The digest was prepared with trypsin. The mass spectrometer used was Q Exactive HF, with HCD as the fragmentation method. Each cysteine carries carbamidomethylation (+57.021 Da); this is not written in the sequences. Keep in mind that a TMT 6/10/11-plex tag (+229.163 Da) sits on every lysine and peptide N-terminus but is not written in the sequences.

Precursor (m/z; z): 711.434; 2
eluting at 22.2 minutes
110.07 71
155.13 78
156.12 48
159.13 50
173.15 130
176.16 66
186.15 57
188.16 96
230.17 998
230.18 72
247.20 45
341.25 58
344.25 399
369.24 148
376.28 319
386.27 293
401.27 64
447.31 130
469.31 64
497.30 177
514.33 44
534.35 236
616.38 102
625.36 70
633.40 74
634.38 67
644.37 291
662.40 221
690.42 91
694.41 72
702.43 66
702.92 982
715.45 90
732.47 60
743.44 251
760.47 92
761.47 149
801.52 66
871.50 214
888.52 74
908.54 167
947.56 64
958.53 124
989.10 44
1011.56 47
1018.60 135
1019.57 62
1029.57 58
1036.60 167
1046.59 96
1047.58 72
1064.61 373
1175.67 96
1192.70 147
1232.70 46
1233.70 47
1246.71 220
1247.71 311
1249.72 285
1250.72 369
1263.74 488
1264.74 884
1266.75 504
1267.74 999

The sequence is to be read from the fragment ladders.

The precursor ion at m/z 711.434 carries charge 2+, so its neutral mass is 1420.853 Da.

Here is the y series, read from the C-terminus and starting from water plus a proton (19.018):
y1 376.28: +357.26 = K(+229.16)
y2 447.31: +71.03 = A
y3 534.35: +87.04 = S
y4 662.40: +128.05 = Q
y5 761.47: +99.07 = V
y6 908.54: +147.07 = F
y7 1036.60: +128.06 = Q
Taking the last y ion from MH+ leaves 385.26 = R with the terminal +229.16

b series | from N-terminus | start H+ (1.007):
b1 386.27: +385.26 = R with the terminal +229.16
b2 514.33: +128.06 = Q
b4 760.47: +246.14 = a gap (could be F + V, in either order)
b5 888.52: +128.05 = Q
b7 1046.59: +158.07 = a gap (could be A + S, or G + T, in either order)
Subtracting water and the last b ion from MH+: 357.26 = K(+229.16)

It matches RQFVQSAK, which is 1420.856 Da by calculation.

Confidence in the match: 99%
Fragment matches:
- y1+, 376.28
- y2+, 447.31
- y3+, 534.35
- y4+, 662.40
- y5+, 761.47
- y6+, 908.54
- y7+, 1036.60
- b1+, 386.27
- b2+, 514.33
- b4+, 760.47
- b5+, 888.52
- b7+, 1046.59
- y7-NH3+, 1019.57
- b2-NH3+, 497.30
- b3-NH3+, 644.37
- b4-NH3+, 743.44
- b5-NH3+, 871.50
- b6-NH3+, 958.53
- b7-NH3+, 1029.57
- a3+, 633.40
- a4+, 732.47
- a7+, 1018.60
- p-H2O++, 702.43
- p-NH3++, 702.92
- whole tag, 230.17